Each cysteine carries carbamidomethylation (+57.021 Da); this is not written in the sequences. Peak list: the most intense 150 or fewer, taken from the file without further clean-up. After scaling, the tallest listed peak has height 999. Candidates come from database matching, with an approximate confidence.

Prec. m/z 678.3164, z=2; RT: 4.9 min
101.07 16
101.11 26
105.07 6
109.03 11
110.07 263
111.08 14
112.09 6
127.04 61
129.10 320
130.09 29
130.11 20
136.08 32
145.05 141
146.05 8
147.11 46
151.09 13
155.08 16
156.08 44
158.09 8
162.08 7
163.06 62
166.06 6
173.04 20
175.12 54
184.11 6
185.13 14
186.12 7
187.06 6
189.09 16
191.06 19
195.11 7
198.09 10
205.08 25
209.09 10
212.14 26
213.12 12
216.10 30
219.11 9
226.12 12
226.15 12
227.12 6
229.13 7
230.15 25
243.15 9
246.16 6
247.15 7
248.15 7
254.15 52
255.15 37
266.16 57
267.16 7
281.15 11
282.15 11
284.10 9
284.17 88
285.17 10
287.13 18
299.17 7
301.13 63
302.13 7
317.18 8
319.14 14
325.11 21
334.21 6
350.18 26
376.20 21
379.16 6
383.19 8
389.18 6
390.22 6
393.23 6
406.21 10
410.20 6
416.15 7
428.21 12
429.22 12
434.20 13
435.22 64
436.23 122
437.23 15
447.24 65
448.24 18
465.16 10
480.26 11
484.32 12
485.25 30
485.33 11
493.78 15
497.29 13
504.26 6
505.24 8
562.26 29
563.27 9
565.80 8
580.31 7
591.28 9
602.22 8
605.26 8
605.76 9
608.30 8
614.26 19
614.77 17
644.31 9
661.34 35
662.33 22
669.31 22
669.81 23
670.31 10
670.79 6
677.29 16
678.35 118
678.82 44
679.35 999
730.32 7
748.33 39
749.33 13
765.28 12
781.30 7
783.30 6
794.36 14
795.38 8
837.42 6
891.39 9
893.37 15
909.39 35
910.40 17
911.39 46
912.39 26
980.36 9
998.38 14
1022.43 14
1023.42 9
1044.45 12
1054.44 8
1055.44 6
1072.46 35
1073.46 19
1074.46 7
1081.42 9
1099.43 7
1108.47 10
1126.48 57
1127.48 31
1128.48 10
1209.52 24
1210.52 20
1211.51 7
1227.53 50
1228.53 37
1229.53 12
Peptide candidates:
  KTSQYADDYHK - confident
Elemental formula: C59H86N16O21
Monoisotopic mass: 1354.6153 Da
Precursor error: +2.1 ppm
Share of listed intensity explained: 40%
Source protein: Flagellar associated protein (CHLRE_03g199500v5, A0A2K3DZI2)
Species: Chlamydomonas reinhardtii
Observed mass: 1354.618 Da
Order not shown by the fragments: A6-D7
Identified fragments:
147.11 y1
284.17 y2
447.24 y3
562.26 y4
748.33 y6
911.39 y7
1126.48 y9
1227.53 y10
614.26 y10^2
230.15 b2
317.18 b3
608.30 b5
794.36 b7
909.39 b8
1072.46 b9
1209.52 b10
605.26 b10^2
129.10 y1-H2O
130.09 y1-NH3
266.16 y2-H2O
429.22 y3-H2O
730.32 y6-H2O
893.37 y7-H2O
1022.43 y8-NH3
1108.47 y9-H2O
212.14 b2-H2O
213.12 b2-NH3
299.17 b3-H2O
428.21 b4-NH3
591.28 b5-NH3
891.39 b8-H2O
1054.44 b9-H2O
101.11 a1
580.31 a5
669.31 precursor-H2O^2
669.81 precursor-NH3^2
379.16 int. SQY
416.15 int. DYH
465.16 int. YADD
101.07 Imm-Q
110.07 Imm-H
136.08 Imm-Y
111.08 Imm-H M+1
130.11 y1-H2O M+1
267.16 y2-H2O M+1
285.17 y2 M+1
448.24 y3 M+1
563.27 y4 M+1
605.76 b10^2 M+1
670.31 precursor-NH3^2 M+1
749.33 y6 M+1
910.40 b8 M+1
912.39 y7 M+1
1023.42 y8-NH3 M+1
1055.44 b9-H2O M+1
1073.46 b9 M+1
1074.46 b9 M+2
1127.48 y9 M+1
1210.52 b10 M+1
1211.51 b10 M+2
1228.53 y10 M+1
1229.53 y10 M+2

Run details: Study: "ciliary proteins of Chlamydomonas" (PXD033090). The sample derives from Chlamydomonas reinhardtii. The protease used was trypsin. Instrument used: Q Exactive HF. Fragmentation used: HCD.